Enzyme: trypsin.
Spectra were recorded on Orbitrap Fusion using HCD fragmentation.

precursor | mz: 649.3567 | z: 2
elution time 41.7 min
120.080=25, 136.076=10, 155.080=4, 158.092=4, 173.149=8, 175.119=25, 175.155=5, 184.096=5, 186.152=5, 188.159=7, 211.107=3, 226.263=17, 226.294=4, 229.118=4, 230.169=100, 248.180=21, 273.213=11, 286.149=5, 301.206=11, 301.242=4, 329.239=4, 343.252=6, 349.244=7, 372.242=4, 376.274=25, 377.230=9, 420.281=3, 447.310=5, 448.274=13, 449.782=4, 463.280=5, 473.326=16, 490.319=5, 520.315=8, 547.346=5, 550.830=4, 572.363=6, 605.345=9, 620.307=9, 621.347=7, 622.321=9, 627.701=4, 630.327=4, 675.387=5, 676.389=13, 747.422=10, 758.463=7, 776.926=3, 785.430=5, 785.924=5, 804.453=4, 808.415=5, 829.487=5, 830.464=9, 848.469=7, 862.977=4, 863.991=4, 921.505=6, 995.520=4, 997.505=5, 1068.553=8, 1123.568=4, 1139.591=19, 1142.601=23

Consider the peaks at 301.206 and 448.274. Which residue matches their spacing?
For a gap of 147.068, the match is phenylalanine (F), with residue mass 147.068.

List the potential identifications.
(tmt)-AFVEATFQR
Assignment confidence: near certain, 99%

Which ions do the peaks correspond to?
intact tag 230.169 | imm. F 120.080 | y1 175.119 | b4 676.389 | b2 448.274 | b1 301.206 | a1 273.213 | b5 747.422 | b6-H2O 830.464 | y5 622.321 | b6 848.469 | y2-NH3 286.149 | y8 997.505 | b3 547.346 | y1-NH3 158.092 | a2 420.281

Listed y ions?
y1, y5 and y8.

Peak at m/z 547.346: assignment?
m/z 547.346 = b3; the first 3 residues (AFV), charge 1+.

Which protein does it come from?
DNA-directed RNA polymerase III subunit RPC5 (POLR3E, Q9NVU0), residues 564 to 572.

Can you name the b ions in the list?
b1, b2, b3, b4, b5 and b6.